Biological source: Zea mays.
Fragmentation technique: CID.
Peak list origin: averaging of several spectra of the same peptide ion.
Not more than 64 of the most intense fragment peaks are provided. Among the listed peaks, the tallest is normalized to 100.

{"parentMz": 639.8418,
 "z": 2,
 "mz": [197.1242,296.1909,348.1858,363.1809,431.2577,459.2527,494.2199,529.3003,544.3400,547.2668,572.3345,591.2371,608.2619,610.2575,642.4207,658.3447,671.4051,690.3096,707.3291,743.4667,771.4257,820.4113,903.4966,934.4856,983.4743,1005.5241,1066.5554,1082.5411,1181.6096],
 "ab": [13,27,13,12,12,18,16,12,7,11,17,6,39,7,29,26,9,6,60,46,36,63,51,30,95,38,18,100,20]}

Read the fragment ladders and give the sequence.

Precursor: m/z 639.8418; charge: 2+; neutral mass: 1277.669 Da.

y ladder, starting at 19.018 for water plus a proton, read from the C-terminus:
y? 363.1809: +344.1631 = a gap, left open
y? 494.2199: +131.0390 = M
y? 608.2619: +114.0420 = N
y? 707.3291: +99.0672 = V
y? 820.4113: +113.0822 = L/I
y? 983.4743: +163.0630 = Y
y? 1082.5411: +99.0668 = V
y? 1181.6096: +99.0685 = V
Delta (MH+ - last y): 97.07 = P

For the b series, read from the N-terminus and start from a proton (1.007):
b2 197.1242: +196.1169 = a gap that may be P + V (this step gives no order)
b3 296.1909: +99.0667 = V
b4 459.2527: +163.0618 = Y
b5 572.3345: +113.0818 = L/I
b6 671.4051: +99.0706 = V

So far the sequence reads PVVYLVNM[344.1631], with masses in place of the unread parts. I and L are not distinguished.

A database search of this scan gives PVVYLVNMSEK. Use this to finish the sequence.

Gap 344.1631 -> SEK (344.170)
The peptide's calculated mass is 1277.669 Da.

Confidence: almost certain
Fragment assignments: y3+ +SEK at 363.1809, y4+ +M at 494.2199, y5+ +N at 608.2619, y6+ +V at 707.3291, y7+ +L at 820.4113, y8+ +Y at 983.4743, y9+ +V at 1082.5411, y10+ +V at 1181.6096, b2+ +PV at 197.1242, b3+ +V at 296.1909, b4+ +Y at 459.2527, b5+ +L at 572.3345, b6+ +V at 671.4051, y5-NH3+ at 591.2371, y6-NH3+ at 690.3096, a4+ at 431.2577, a5+ at 544.3400